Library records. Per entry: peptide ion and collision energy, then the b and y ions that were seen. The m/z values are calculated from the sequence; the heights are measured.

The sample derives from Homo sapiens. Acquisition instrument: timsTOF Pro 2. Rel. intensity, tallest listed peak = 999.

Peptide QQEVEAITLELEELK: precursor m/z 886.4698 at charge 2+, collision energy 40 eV
257.124	670	b2
485.235	238	b4
518.282	851	y4
614.278	659	b5
631.366	579	y5
685.315	431	b6
760.409	250	y6
798.399	420	b7
873.493	114	y7
899.447	613	b8
974.540	477	y8
1087.625	500	y9
1158.662	261	y10
1287.704	999	y11
1386.773	136	y12
1515.815	420	y13

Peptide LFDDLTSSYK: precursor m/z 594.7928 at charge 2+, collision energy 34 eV
310.176	507	y2
397.208	999	y3
484.240	491	y4
491.214	444	b4
585.288	341	y5
604.298	531	b5
698.372	476	y6
813.399	389	y7
928.426	745	y8
1075.494	301	y9

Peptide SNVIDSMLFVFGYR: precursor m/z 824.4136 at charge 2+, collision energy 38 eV
202.082	482	b2
301.151	566	b3
395.204	280	y3
414.235	412	b4
529.262	580	b5
542.272	859	y4
641.341	77	y5
747.334	384	b7
788.409	573	y6
901.493	307	y7
1007.487	419	b9
1032.534	251	y8
1119.566	280	y9
1234.593	999	y10
1253.623	175	b11
1347.677	63	y11

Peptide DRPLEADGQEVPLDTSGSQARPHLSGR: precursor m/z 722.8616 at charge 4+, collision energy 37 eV
272.135	350	b2
319.172	603	y3
399.193	103	b7^2+
482.272	413	b4
491.733	632	b9^2+
556.254	339	b10^2+
569.315	132	y5
611.315	344	b5
626.829	368	y12^2+
677.353	368	y13^2+
682.352	258	b6
734.866	827	y14^2+
791.408	431	y15^2+
797.379	166	b7
839.935	999	y16^2+
953.990	522	y18^2+
982.459	212	b9
1111.501	580	b10

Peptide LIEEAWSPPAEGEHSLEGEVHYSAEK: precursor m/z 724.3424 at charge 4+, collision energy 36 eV
367.677	596	y6^2+
485.261	868	b4
674.823	999	y12^2+
734.347	969	y6
829.409	767	b7
936.424	464	y17^2+
938.442	605	b17^2+
966.952	878	b18^2+
984.950	928	y18^2+
1033.477	464	y19^2+
1076.993	434	y20^2+
1148.522	555	y10
1149.537	222	b21^2+
1261.606	353	y11
1348.638	192	y12

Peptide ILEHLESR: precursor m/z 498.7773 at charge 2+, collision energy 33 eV
227.175	478	b2
356.218	288	b3
391.194	343	y3
493.277	435	b4
504.278	999	y4
606.361	962	b5
641.337	509	y5
735.404	196	b6
770.379	858	y6
883.463	484	y7

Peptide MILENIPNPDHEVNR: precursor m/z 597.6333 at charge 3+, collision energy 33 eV
358.216	999	b3
388.230	851	y3
433.709	752	y7^2+
517.273	455	y4
539.257	860	y9^2+
595.799	435	y10^2+
654.332	475	y5
769.359	772	y6
866.411	425	y7
980.454	307	y8
1077.507	425	y9
1304.634	544	y11

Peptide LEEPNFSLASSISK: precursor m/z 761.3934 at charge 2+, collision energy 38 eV
234.145	278	y2
243.134	328	b2
347.229	247	y3
372.177	479	b3
434.261	257	y4
521.293	172	y5
592.330	379	y6
705.414	182	y7
792.446	999	y8
817.373	146	b7
930.457	187	b8
939.515	257	y9
1001.494	207	b9
1053.557	338	y10
1150.610	620	y11
1279.653	151	y12

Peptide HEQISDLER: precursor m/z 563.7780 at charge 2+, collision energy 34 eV
267.109	699	b2
417.246	999	y3
508.251	312	b4
532.273	254	y4
619.305	676	y5
710.310	139	b6
732.389	433	y6
860.447	312	y7
989.490	462	y8